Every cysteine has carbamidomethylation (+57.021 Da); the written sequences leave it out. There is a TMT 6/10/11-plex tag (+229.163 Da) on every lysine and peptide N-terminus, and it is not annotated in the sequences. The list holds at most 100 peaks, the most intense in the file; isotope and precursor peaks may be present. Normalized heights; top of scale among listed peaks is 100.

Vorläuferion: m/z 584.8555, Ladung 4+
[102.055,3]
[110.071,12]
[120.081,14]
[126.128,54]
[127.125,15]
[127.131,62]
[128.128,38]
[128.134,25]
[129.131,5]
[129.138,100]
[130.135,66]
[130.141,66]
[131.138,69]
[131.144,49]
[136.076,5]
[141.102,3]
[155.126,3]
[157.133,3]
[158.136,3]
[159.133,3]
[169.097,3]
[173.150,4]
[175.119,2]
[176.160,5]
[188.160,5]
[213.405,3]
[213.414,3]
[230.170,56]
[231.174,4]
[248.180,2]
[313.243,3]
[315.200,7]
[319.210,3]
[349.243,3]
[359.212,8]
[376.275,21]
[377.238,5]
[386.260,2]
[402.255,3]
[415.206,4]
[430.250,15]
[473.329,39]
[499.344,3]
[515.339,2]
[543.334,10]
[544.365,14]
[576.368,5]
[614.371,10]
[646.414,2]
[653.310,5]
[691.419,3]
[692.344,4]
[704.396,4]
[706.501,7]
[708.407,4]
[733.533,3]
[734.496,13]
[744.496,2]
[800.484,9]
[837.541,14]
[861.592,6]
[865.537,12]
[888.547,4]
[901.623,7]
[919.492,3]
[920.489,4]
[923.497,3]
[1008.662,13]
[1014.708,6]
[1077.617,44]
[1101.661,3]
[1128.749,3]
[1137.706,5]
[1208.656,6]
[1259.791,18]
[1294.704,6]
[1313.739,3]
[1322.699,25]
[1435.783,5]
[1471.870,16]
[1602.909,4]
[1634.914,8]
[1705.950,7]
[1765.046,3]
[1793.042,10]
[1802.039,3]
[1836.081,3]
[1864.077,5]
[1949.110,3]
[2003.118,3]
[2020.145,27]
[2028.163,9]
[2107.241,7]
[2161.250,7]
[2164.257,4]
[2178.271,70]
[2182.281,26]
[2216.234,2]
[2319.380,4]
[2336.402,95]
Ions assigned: {"376.275": "y1", "473.329": "y2", "544.365": "y3", "901.623": "y4", "1014.708": "y5", "1128.749": "y6", "1259.791": "y7", "1471.870": "y9", "1602.909": "y10", "377.238": "b1", "734.496": "b2", "865.537": "b3", "1077.617": "b5", "1208.656": "b6", "1322.699": "b7", "1435.783": "b8", "1793.042": "b9", "1864.077": "b10", "499.344": "y5-NH3++", "349.243": "a1", "706.501": "a2", "837.541": "a3", "1294.704": "a7", "1765.046": "a9", "1836.081": "a10", "2336.402": "parent", "120.081": "immonium F", "230.170": "intact tag", "126.128": "reporter ion", "127.125": "reporter ion", "127.131": "reporter ion", "128.128": "reporter ion", "128.134": "reporter ion", "129.131": "reporter ion", "129.138": "reporter ion", "130.135": "reporter ion", "130.141": "reporter ion", "131.138": "reporter ion", "131.144": "reporter ion", "231.174": "intact tag isotope"}
Candidates, best first: {"FKMPDMNIKAPK": "firm, 99%"}
Mods: only the fixed ones | Error: -0.1 ppm | Intensity explained: 72% | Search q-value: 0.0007 | From protein: Neuroblast differentiation-associated protein AHNAK (AHNAK, Q09666) | Observed mass: 2335.393 Da

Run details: The analysed material came from Homo sapiens. Recorded for this sample: material: esophageal biopsy; multiplexed: Barrett's esophagus, paired adjacent normal and non-Barrett's control biopsies. For digestion, trypsin was used. Acquired on Q Exactive HF-X. Fragment peaks have been charge-reduced to 1+ wherever their charge could be determined.